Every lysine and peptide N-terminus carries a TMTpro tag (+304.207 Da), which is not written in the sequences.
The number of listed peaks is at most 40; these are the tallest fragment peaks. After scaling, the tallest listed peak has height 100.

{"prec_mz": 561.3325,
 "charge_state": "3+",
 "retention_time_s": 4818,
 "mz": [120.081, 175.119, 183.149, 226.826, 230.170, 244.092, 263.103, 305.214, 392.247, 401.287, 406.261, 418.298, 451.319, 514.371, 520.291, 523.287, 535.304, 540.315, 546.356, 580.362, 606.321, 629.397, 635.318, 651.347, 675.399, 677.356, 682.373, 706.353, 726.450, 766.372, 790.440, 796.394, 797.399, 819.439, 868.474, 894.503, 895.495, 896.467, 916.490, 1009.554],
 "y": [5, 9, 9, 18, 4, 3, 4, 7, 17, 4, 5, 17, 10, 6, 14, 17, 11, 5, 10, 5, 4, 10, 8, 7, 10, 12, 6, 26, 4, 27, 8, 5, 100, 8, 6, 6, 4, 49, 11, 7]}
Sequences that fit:
* LQELN(-nh3)APDIIIR | 0.70
Labelled peaks:
* 175.12 = y1
* 305.21 = whole tag
* 401.29 = y3
* 418.30 = b1
* 514.37 = y4
* 546.36 = b2
* 629.40 = y5
* 675.40 = b3
* 726.45 = y6
* 868.47 = b5-NH3
* 894.50 = y8

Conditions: The sample was digested using trypsin. Instrument: Orbitrap Fusion Lumos.